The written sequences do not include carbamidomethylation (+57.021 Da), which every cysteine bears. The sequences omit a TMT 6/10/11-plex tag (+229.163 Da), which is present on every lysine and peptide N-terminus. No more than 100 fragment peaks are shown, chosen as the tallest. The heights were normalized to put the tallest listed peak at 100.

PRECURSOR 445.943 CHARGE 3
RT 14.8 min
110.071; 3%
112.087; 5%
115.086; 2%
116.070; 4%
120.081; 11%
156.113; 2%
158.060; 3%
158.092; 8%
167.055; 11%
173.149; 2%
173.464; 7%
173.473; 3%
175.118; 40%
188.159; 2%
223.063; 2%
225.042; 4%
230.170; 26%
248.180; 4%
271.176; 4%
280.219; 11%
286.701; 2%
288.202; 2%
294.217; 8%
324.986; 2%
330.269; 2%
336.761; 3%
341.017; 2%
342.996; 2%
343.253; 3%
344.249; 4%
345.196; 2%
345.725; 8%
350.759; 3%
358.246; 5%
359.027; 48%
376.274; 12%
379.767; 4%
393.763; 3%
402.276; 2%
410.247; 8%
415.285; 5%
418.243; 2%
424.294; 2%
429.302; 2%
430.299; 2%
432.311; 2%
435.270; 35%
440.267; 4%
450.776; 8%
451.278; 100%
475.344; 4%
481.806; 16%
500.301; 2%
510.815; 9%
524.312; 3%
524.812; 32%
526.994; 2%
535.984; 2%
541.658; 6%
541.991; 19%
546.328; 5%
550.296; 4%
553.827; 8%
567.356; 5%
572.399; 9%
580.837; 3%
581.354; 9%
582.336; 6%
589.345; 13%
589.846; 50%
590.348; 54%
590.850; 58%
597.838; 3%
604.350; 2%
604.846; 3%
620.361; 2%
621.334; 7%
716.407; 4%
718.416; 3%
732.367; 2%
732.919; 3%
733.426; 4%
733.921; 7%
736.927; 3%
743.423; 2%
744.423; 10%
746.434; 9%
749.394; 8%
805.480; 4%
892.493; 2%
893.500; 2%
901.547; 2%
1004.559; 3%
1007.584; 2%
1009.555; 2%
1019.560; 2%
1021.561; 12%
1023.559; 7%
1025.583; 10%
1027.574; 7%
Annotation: 112.087 (R-NH3 immonium), 120.081 (F immonium), 158.092 (y_1-NH3), 175.118 (y_1), 230.170 (whole tag), 271.176 (y_2-NH3), 288.202 (y_2), 294.217 (b_1++), 358.246 (b_2++), 393.763 (b_3++), 418.243 (y_3-NH3), 435.270 (y_3), 440.267 (p-NH3+++), 451.278 (b_4++), 524.812 (b_5++), 550.296 (y_4), 581.354 (b_6++), 621.334 (y_5), 732.367 (y_6-NH3), 749.394 (y_6), 901.547 (b_4)
Candidate: KQADFLR (99%)
Molecular formula: C55[13C]8H104N14[15N]2O15; Calculated mass: 1334.8076 Da; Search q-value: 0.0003; From protein: Uncharacterized protein (CTHT_0038930, G0S3U6); Location: 69-75; Measured neutral mass: 1334.807 Da; Residues the ladder does not order: none

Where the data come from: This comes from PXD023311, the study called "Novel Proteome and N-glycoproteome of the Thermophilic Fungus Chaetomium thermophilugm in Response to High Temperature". Sample source (organism): Thermochaetoides thermophila. The study asks how the thermophilic fungus Chaetomium thermophilum adapts to high temperature. Mycelia grown for 3 days at the minimum, optimum and maximum growth temperatures (30, 50 and 55 °C) were compared by TMT-labelled quantitative proteomics and HILIC-enriched N-glycoproteomics. Experimental condition: strain: CGMCC 3.17990; material: mycelium; medium: CCM medium; time: 3 days growth; temperature: 30, 50 and 55 °C mixed in one TMT set; fraction: 1. Protease for the digest: trypsin. Note that the data were acquired on Q Exactive Plus with HCD fragmentation.